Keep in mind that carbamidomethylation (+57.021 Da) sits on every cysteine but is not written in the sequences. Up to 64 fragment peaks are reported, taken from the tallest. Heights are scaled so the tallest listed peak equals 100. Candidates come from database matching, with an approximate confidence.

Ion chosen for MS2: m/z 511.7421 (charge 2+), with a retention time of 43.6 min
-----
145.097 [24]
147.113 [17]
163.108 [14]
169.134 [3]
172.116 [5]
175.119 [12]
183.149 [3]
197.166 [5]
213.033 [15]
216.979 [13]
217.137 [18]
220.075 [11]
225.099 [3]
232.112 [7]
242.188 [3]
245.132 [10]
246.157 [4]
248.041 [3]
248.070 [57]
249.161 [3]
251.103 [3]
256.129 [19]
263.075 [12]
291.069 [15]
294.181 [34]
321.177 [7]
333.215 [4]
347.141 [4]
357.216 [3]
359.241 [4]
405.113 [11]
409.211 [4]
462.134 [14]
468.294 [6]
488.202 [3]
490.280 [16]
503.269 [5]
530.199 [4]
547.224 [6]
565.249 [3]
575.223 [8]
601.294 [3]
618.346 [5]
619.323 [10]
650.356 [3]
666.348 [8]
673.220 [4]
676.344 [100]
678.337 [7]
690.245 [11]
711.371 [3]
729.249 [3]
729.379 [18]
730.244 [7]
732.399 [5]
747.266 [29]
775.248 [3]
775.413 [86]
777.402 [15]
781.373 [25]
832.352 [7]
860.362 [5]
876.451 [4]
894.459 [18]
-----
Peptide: SCVGEMLAR - secure, 99%
Modified residues: only the fixed ones; Molecular formula: C40H71N13O14S2; Precursor mass error: +1.1 ppm; Intensity explained: 38%; Stretches of unproven order: S1-C2
Fragment annotation:
y6	676.344
y7	775.413
b2	248.070
y4	490.280
y1	175.119
a2	220.075
y5	619.323
b3	347.141
y3	359.241
y2	246.157
Looks chimeric with: DIKEKDFK/2 at m/z 511.78, with y1 147.113, y2 294.181, b3 357.216, y3 409.211, y5 666.348, b6 729.379, b7 876.451

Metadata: The biological source of the sample is Bos taurus. Digestion was done with trypsin. MS instrument: Q Exactive | fragmentation: HCD.